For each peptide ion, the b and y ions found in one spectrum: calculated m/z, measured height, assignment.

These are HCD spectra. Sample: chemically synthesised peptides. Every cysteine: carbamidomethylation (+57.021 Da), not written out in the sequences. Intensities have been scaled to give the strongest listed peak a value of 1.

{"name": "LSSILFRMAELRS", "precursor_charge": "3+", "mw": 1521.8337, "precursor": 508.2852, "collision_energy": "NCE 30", "mz_values": [106.050,201.123,288.155,375.235,431.732,504.278,505.266,561.808,575.315,618.350,661.866,705.382], "intensity_values": [0.020,0.150,0.020,0.130,0.020,0.010,0.130,0.330,0.030,0.170,0.930,1.000], "ann": ["y1","b2","b3","y3","y7(2+)","y4","y8(2+)","y9(2+)","y5","y10(2+)","y11(2+)","y12(2+)"]}

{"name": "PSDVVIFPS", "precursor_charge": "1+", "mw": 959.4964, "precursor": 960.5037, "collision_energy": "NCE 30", "mz_values": [185.092,203.103,300.119,350.171,399.187,498.256,611.340,758.408], "intensity_values": [0.050,0.210,0.620,0.080,0.960,1.000,0.420,0.120], "ann": ["b2","y2","b3","y3","b4","b5","b6","b7"]}

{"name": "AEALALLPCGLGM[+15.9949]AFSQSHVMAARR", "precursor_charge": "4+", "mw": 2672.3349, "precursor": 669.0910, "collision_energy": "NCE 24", "mz_values": [201.087,272.124,385.208,456.245,522.254,569.329,571.796,645.330,664.650,680.849,682.413,702.345,740.040,754.366,763.719,782.877,801.413,825.092,839.419,867.930,947.945,996.472,1053.014], "intensity_values": [0.098,0.120,0.054,0.076,0.022,0.152,0.022,0.043,1.000,0.043,0.087,0.217,0.022,0.033,0.033,0.087,0.022,0.022,0.011,0.043,0.022,0.185,0.011], "ann": ["b2","b3","b4","b5","y14(3+)","b6","y10(2+)","y11(2+)","y18(3+)","y12(2+)","b7","y19(3+)","y20(3+)","y13(2+)","y21(3+)","y14(2+)","y22(3+)","y23(3+)","y15(2+)","y16(2+)","y17(2+)","y18(2+)","y19(2+)"]}

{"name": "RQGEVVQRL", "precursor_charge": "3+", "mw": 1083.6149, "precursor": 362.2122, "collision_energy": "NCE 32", "mz_values": [132.102,258.169,285.167,288.203,342.188,416.262,471.231,515.330,570.299,614.398], "intensity_values": [0.040,0.030,0.140,0.060,0.220,0.740,1.000,0.620,0.300,0.120], "ann": ["y1","y4(2+)","b2","y2","b3","y3","b4","y4","b5","y5"]}

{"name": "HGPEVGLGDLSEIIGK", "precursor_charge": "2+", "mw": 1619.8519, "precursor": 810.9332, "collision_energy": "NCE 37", "mz_values": [147.113,195.088,204.134,317.218,374.193,421.183,430.302,431.706,488.248,520.251,531.764,559.345,577.273,646.377,690.357,747.378,759.461,862.405,874.488,931.509,975.489,1062.521,1101.615,1191.564,1200.683,1304.648,1417.732,1426.779,1474.754,1483.800], "intensity_values": [0.250,0.710,1.000,0.560,0.020,0.270,0.160,0.030,0.060,0.350,0.090,0.030,0.200,0.080,0.280,0.130,0.090,0.670,0.020,0.140,0.250,0.140,0.200,0.930,0.090,0.350,0.090,0.080,0.020,0.060], "ann": ["y1","b2","y2","y3","b8(2+)","b4","y4","b9(2+)","b10(2+)","b5","b11(2+)","y5","b6","y6","b7","b8","y7","b9","y8","y9","b10","b11","y11","b12","y12","b13","b14","y14","b15","y15"]}

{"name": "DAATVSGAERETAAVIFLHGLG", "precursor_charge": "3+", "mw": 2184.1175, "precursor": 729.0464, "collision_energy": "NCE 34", "mz_values": [187.071,189.123,246.145,258.108,359.156,378.724,383.204,458.225,496.288,499.295,545.257,594.778,630.297,643.356,665.815,692.391,715.350,756.440,756.912,792.431,820.941,855.509,864.457,913.992,926.546,964.515,997.583,1000.034], "intensity_values": [1.000,0.060,0.020,0.470,0.350,0.020,0.760,0.050,0.170,0.020,0.030,0.020,0.030,0.280,0.030,0.040,0.020,0.210,0.030,0.050,0.300,0.120,0.770,0.300,0.070,0.280,0.040,0.110], "ann": ["b2","y2","y3","b3","b4","y7(2+)","y4","b5","y5","y10(2+)","b6","b12(2+)","b13(2+)","y6","b14(2+)","y13(2+)","b15(2+)","y7","y14(2+)","y15(2+)","y16(2+)","y8","y17(2+)","y18(2+)","y9","y19(2+)","y10","y20(2+)"]}

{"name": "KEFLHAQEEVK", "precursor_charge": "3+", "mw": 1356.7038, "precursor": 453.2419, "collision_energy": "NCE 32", "mz_values": [147.113,246.181,258.145,328.182,363.700,375.224,405.213,420.714,427.730,477.256,492.251,504.266,518.297,550.790,556.772,606.306,615.312,632.325,655.356,703.362,840.421,854.452,953.505,983.495,1112.537], "intensity_values": [0.893,0.907,0.093,0.227,0.147,0.133,0.147,0.747,0.133,0.187,0.280,0.227,0.293,0.307,0.253,0.440,0.680,0.293,0.173,1.000,0.427,0.053,0.093,0.067,0.080], "ann": ["y1","y2","b2","b5(2+)","b6(2+)","y3","b3","y7(2+)","b7(2+)","y8(2+)","b8(2+)","y4","b4","y9(2+)","b9(2+)","b10(2+)","y10(2+)","y5","b5","y6","y7","b7","y8","b8","b9"]}

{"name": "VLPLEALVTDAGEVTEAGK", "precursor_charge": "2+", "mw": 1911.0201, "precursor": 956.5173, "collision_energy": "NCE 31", "mz_values": [147.113,204.134,213.160,275.171,310.213,404.214,423.297,505.262,552.339,604.330,623.376,733.373,736.460,745.373,790.394,835.529,850.441,861.431,906.983,976.458,1077.506,1176.574,1289.658,1360.695,1489.738,1602.822,1699.875], "intensity_values": [0.040,0.180,0.150,0.210,0.130,0.150,0.030,0.370,0.060,0.210,0.590,0.070,0.160,0.020,0.260,0.070,0.160,0.330,0.030,0.340,1.000,0.740,0.320,0.290,0.180,0.040,0.080], "ann": ["y1","y2","b2","y3","b3","y4","b4","y5","b5","y6","b6","y7","b7","y15(2+)","y8","b8","y17(2+)","y9","y18(2+)","y10","y11","y12","y13","y14","y15","y16","y17"]}

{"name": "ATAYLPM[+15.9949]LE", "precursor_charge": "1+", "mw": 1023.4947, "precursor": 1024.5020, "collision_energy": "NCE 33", "mz_values": [173.092,244.129,261.145,407.193,408.180,505.233,520.277,618.317,764.365], "intensity_values": [0.010,0.040,0.020,0.090,0.090,1.000,0.030,0.070,0.010], "ann": ["b2","b3","y2","b4","y3","y4","b5","y5","b7"]}

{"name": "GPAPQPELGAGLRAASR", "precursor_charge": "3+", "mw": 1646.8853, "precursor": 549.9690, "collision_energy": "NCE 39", "mz_values": [155.081,175.119,226.119,404.225,429.749,486.291,550.812,599.339,663.368,711.894,747.413,858.490,1197.670], "intensity_values": [0.220,0.060,0.260,0.030,0.040,0.140,0.050,1.000,0.060,0.260,0.080,0.010,0.020], "ann": ["b2","y1","b3","y4","y9(2+)","y10(2+)","y11(2+)","y12(2+)","y13(2+)","y14(2+)","y15(2+)","y9","y12"]}

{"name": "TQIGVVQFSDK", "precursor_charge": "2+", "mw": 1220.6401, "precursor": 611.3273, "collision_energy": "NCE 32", "mz_values": [147.113,230.114,262.140,343.198,349.172,400.219,496.240,499.287,624.299,723.367,822.436,879.457,992.541], "intensity_values": [0.040,1.000,0.040,0.060,0.090,0.030,0.200,0.020,0.140,0.260,0.080,0.650,0.570], "ann": ["y1","b2","y2","b3","y3","b4","y4","b5","y5","y6","y7","y8","y9"]}